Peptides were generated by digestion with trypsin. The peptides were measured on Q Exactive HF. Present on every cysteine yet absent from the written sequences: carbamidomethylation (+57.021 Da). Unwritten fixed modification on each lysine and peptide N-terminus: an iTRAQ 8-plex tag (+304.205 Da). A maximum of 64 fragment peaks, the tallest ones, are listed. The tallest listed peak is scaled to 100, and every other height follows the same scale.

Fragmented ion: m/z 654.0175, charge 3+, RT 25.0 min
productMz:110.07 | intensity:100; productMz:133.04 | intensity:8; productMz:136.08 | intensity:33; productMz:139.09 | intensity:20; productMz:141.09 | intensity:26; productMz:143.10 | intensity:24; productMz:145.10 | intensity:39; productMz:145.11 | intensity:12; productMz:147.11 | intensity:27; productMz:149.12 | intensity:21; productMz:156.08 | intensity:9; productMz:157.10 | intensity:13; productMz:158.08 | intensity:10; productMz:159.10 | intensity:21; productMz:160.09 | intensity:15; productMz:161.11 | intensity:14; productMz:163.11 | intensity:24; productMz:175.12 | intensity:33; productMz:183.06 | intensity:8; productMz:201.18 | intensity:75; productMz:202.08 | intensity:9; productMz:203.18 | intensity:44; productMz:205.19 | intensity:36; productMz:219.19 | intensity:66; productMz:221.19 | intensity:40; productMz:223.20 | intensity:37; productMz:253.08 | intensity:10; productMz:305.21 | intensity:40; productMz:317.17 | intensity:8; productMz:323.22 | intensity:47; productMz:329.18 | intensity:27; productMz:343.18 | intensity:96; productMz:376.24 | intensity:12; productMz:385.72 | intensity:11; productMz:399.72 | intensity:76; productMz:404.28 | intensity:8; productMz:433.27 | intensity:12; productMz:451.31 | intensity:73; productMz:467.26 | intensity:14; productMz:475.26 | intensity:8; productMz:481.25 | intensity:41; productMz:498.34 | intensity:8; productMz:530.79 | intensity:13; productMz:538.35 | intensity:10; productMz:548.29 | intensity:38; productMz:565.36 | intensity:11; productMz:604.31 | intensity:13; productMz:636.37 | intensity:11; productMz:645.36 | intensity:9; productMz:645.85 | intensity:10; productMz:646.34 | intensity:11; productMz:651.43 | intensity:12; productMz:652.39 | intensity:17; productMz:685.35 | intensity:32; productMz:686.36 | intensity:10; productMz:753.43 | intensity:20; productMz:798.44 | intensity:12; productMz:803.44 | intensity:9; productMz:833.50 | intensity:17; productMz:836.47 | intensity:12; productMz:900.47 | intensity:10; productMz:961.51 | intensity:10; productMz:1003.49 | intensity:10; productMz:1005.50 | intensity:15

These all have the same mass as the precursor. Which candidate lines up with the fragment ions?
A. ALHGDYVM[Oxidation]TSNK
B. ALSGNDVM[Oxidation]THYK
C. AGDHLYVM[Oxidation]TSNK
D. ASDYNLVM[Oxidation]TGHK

C; AGDHLYVM[Oxidation]TSNK.

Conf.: 99%
Ions assigned:
H immonium	110.07
Y immonium	136.08
b4++	343.18
b1	376.24
b5++	399.72
b2	433.27
y1	451.31
b6++	481.25
b7++	530.79
b3	548.29
y2	565.36
b8++	604.31
y3	652.39
b4	685.35
y4	753.43
b5	798.44
y5-CH4SO	836.47
y5	900.47
b6	961.51